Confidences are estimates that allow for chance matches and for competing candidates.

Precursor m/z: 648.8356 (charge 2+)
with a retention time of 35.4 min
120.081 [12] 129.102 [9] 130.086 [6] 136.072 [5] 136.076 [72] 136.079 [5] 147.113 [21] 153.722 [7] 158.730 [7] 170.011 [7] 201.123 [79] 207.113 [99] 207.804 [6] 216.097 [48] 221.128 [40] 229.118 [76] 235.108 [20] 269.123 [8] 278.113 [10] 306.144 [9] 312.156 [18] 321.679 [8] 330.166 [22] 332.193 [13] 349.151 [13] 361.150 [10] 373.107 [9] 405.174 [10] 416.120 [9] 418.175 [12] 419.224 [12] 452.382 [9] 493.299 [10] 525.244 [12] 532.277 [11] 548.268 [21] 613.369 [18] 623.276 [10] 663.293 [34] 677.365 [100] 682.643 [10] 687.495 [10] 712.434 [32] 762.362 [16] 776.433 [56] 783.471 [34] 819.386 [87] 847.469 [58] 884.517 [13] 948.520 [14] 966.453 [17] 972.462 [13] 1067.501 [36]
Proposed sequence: AYNTAVAM(+15.99)QALK
Posterior probability: 99%
Runners-up: none
Calculated mass: 1295.6544 Da | Mass error: +1.8 ppm | Matched intensity: 44% | Bond coverage: 6 of 11 | Measured neutral mass: 1295.657 Da | Order not shown by the fragments: A1-Y2, A7-L11
Fragment matches: y1-H2O = 129.102, y1-NH3 = 130.086, immonium Y = 136.076, y1 = 147.113, a2 = 207.113, b2 = 235.108, b3 = 349.151, int. AM(+15.99)QA = 418.175, y6-CH4SO = 613.369, y6 = 677.365, y7-CH4SO = 712.434, y7 = 776.433, y8-CH4SO = 783.471, y8 = 847.469, y9-CH4SO = 884.517, y9 = 948.520

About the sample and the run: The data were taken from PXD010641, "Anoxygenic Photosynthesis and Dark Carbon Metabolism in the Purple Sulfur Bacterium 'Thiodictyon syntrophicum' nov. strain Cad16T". Source species: Candidatus Thiodictyon syntrophicum str. Cad16. The sample: strain: Cad16T; genome: GCA_002813775.1; material: cells from in situ dialysis bag culture; medium: autotrophic Pfennig's medium II; setting: Lake Cadagno chemocline, in situ. Protease used: trypsin. The instrument in this experiment was Q Exactive; ions were fragmented by HCD.